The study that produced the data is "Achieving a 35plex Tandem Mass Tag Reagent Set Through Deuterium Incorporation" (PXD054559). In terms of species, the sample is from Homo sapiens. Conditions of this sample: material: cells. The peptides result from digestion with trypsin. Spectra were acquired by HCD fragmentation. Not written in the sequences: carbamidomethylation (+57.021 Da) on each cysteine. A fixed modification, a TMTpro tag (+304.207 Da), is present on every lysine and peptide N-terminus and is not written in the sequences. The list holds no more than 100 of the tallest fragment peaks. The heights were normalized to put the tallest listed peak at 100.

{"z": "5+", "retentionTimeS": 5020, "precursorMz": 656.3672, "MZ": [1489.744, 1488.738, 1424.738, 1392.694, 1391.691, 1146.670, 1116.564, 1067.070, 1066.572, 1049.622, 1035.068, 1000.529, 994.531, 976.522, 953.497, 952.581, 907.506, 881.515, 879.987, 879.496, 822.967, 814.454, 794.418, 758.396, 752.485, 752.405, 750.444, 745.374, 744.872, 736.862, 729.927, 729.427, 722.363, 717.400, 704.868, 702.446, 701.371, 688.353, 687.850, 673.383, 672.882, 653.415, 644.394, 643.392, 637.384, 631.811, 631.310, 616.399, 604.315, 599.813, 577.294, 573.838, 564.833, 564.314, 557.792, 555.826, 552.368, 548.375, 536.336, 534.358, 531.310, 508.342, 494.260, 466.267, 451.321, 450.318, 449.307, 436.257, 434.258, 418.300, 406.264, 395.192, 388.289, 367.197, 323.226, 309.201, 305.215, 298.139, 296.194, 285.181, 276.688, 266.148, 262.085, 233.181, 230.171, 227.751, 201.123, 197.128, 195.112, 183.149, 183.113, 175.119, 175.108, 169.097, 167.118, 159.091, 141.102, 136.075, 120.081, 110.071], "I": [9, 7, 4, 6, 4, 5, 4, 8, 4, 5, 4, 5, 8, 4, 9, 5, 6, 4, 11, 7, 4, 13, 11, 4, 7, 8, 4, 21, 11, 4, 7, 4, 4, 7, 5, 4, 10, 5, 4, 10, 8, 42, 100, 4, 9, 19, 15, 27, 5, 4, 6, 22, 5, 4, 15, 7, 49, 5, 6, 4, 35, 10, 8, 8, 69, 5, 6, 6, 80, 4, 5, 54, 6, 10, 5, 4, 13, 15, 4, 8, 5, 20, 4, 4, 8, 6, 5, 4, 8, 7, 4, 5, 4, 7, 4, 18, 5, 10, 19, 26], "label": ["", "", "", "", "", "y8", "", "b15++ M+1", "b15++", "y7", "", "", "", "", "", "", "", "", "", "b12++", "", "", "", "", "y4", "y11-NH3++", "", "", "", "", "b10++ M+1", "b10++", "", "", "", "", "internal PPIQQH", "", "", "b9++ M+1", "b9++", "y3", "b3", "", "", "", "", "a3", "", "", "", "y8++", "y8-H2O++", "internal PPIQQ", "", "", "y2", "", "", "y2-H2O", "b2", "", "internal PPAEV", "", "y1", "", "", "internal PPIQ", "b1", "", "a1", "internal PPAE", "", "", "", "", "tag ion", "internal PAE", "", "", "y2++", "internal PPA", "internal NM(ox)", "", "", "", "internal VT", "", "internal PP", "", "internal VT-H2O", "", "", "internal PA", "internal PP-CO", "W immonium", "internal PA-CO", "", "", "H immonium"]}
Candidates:
* EPLPPIQQHIWNM(ox)LNPPAEVTTK, almost certain, 99%
Formula: C137[13C]14H239N33[15N]4O41S; Theoretical neutral mass: 3276.7826 Da; Intensity explained: 64%; Backbone bonds with an ion: 12 of 22; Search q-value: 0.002; Taxon: Homo sapiens; Precursor neutral mass: 3276.800 Da